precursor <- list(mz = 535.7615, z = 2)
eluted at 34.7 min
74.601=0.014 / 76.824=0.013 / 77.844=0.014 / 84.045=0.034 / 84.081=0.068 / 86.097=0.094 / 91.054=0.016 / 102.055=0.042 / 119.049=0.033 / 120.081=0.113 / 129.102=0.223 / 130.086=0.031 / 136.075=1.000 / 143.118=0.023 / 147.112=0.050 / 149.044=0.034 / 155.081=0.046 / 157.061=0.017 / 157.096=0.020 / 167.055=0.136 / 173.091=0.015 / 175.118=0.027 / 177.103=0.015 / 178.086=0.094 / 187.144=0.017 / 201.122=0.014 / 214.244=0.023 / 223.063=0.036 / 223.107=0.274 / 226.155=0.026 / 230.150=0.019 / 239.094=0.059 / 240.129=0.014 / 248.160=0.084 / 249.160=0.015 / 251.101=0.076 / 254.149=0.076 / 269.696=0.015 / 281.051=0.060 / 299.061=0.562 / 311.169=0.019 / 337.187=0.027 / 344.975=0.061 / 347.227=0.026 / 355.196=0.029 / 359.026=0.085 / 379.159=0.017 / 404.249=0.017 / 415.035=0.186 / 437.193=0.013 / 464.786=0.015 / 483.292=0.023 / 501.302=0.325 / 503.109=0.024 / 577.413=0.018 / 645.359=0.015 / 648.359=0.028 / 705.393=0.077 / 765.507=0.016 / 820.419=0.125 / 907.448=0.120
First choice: YSDGFPGVTK
Confidence: 99%
Modified residues: none; Chemical formula: C49H71N11O16; Monoisotopic mass: 1069.5080 Da; Share of listed intensity explained: 59%; Cleavages seen: 8 of 9; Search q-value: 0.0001; Observed mass: 1069.508 Da; Residues whose order the peaks leave open: G4-F5
Assignments: 147.112 y1 +K; 248.160 y2 +T; 347.227 y3 +V; 404.249 y4 +G; 501.302 y5 +P; 705.393 y7 +GF; 820.419 y8 +D; 907.448 y9 +S; 251.101 b2 +YS; 129.102 y1-H2O; 130.086 y1-NH3; 230.150 y2-H2O; 483.292 y5-H2O; 223.107 a2; 155.081 int(PG); 157.096 int(GV); 201.122 int(VT); 254.149 int(PGV); 355.196 int(PGVT); 84.081 imm. K-NH3; 120.081 imm. F; 136.075 imm. Y

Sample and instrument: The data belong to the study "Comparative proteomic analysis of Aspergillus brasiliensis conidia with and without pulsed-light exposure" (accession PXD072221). organism=Aspergillus brasiliensis CBS 101740. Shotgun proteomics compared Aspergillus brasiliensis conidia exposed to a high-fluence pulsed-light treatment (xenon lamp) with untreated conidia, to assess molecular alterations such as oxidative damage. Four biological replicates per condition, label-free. Conditions of this sample: strain: CBS 101740; material: conidia; treatment: untreated control; dose: 0 J/cm2. Proteins were proteolysed with trypsin. What were the spectra measured on? Q Exactive HF.